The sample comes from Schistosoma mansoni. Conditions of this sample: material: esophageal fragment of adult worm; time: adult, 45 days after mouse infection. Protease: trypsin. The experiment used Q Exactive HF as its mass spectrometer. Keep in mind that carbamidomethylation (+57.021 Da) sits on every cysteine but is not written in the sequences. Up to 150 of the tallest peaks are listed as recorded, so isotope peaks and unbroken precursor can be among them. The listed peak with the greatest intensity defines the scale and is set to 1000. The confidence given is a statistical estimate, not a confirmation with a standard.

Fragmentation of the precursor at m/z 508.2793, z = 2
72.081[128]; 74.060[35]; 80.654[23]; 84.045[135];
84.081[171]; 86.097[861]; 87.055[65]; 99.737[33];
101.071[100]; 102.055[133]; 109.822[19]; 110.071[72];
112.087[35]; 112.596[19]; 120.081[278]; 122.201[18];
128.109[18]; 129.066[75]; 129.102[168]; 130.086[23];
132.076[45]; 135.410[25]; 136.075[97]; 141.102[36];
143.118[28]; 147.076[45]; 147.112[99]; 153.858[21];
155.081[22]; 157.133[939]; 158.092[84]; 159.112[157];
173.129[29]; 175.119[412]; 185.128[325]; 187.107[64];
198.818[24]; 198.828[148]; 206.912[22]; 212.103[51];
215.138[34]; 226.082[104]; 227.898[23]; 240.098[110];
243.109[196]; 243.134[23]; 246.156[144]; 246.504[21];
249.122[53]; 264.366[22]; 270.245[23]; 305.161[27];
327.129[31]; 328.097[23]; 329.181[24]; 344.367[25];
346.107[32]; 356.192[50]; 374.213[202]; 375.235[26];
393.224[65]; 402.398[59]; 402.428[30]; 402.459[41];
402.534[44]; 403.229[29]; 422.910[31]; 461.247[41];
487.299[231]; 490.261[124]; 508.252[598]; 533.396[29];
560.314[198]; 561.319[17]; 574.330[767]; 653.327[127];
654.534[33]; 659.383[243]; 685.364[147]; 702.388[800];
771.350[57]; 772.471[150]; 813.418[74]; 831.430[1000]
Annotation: imm(E-H2O) at 84.045; imm(L/I) at 86.097; imm(Q) at 101.071; imm(E) at 102.055; imm(R-NH3) at 112.087; a2 at 157.133; y1-NH3 at 158.092; y1 at 175.119; b2 at 185.128; LE-CO internal at 215.138; LE internal at 243.134; y2 at 246.156; QSL internal at 329.181; y3 at 374.213; y4 at 487.299; y5 at 574.330; y6-NH3 at 685.364; y6 at 702.388; y7-H2O at 813.418; y7 at 831.430
Suggested sequence: ALEQSLQAR
How sure: 0.99
Could also be: nothing close
PTMs: none; Chemical formula: C42H74N14O15; Calculated mass: 1014.5458 Da; Mass error: -1.7 ppm; Bonds covered: 7 of 8; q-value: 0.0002; Precursor neutral mass: 1014.544 Da